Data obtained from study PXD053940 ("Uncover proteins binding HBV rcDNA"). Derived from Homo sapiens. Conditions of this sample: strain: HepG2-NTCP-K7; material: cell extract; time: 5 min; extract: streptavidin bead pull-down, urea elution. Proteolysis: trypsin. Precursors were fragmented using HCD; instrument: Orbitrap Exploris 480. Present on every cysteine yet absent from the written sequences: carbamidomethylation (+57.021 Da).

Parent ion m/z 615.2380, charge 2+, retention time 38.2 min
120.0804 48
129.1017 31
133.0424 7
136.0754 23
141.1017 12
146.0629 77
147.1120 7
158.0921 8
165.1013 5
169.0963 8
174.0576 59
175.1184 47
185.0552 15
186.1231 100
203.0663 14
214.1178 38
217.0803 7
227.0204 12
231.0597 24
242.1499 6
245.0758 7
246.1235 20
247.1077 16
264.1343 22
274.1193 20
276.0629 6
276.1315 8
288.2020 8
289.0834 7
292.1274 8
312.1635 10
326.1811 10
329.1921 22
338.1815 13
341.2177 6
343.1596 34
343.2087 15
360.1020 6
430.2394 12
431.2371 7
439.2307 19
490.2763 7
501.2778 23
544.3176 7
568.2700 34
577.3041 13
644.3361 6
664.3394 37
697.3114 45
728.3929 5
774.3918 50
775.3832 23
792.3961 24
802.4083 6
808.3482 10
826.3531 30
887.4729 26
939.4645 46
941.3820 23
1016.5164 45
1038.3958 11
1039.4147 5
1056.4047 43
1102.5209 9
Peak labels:
175.12 y1
338.18 y2
439.23 y3
568.27 y4
697.31 y5
826.35 y6
941.38 y7
1056.40 y8
174.06 b1
289.08 b2
158.09 y1-NH3
808.35 y6-H2O
1038.40 y8-H2O
146.06 a1
360.10 int(DDE)
136.08 imm. Y
ID: (ac)-MDDEEETYR [0.90]
Mods: acetylation on the N-terminus | Elemental formula: C49H72N12O23S | Theoretical neutral mass: 1228.4554 Da | Explained intensity: 34% | Cleavages seen: 8 of 8 | Protein match: DNA-directed RNA polymerases I, II, and III subunit RPABC1 (POLR2E, P19388) | Protein positions: 1-9 | Residues the ladder does not order: none